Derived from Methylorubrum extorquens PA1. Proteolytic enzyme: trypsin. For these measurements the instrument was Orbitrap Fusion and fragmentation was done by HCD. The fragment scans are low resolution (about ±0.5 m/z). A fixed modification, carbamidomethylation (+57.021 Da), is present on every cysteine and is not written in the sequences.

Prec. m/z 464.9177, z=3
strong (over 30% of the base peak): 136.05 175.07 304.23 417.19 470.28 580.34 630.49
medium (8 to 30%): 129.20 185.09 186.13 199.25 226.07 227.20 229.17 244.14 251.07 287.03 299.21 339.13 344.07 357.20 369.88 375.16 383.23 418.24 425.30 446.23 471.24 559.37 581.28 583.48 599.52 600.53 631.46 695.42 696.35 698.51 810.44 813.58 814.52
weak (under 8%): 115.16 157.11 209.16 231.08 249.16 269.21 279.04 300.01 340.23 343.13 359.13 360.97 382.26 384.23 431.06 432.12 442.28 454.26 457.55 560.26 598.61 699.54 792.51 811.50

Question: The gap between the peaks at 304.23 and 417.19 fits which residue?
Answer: The peaks are 112.96 apart, matching leucine or isoleucine (L/I) with residue mass 113.08.

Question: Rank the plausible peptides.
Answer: DKLLLDDYLER
ID confidence: very high

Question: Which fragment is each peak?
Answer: 136.05: immonium Y | 157.11: y1-H2O | 175.07: y1 | 209.16: y3++ | 226.07: b2-H2O | 244.14: b2 | 304.23: y2 | 339.13: b3-H2O or y5-H2O++ | 357.20: b3 | 417.19: y3 | 418.24: y3 isotope | 470.28: b4 | 471.24: b4 isotope | 580.34: y4 | 581.28: y4 isotope | 583.48: b5 | 630.49: y10-H2O++ | 695.42: y5 | 696.35: y5 isotope | 698.51: b6 | 810.44: y6 | 811.50: y6 isotope | 813.58: b7

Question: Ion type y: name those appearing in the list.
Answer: y1, y2, y3, y4, y5 and y6.

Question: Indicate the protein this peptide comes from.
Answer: Parvulin-like PPIase (KEC54_08565, A0AAX3WLX1), residues 120 to 130; the same sequence is also encoded elsewhere (other genes: 2).

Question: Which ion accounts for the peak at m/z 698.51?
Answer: The peak at m/z 698.51 is assigned to b6, which represents the first 6 residues (DKLLLD), charge 1+.

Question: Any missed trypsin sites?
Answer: 1 missed: after K2.